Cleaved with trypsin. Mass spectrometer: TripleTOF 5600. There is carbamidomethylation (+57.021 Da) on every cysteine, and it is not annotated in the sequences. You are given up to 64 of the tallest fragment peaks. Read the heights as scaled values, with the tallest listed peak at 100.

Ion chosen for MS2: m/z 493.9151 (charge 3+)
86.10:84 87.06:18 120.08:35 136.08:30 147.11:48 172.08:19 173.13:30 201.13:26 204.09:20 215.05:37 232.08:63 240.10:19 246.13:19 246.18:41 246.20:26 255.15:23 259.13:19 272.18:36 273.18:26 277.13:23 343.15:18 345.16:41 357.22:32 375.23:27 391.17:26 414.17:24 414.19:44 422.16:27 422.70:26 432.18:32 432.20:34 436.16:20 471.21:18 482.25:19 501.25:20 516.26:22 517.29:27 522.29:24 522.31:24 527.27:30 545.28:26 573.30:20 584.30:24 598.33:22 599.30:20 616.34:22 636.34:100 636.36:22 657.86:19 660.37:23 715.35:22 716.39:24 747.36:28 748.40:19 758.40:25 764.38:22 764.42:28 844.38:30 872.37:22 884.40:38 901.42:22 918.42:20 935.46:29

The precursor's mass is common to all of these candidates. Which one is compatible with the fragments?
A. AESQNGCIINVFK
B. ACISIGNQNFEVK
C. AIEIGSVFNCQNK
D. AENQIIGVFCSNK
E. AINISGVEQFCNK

Option B, ACISIGNQNFEVK. Ion matches (b and y): 1 for A, 11 for B, 1 for C, 1 for D and 1 for E.

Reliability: 0.99
Interpreted peaks:
86.10	Imm-L/I
87.06	Imm-N
120.08	Imm-F
147.11	y1
232.08	b2
246.18	y2
345.16	b3
357.22	y3-H2O
375.23	y3
414.17	b4-H2O
516.26	y9-NH3^2
522.29	y4
527.27	b5-H2O
545.28	b5
636.34	y5
747.36	y6-NH3
764.38	y6
844.38	b8
918.42	y8-NH3
935.46	y8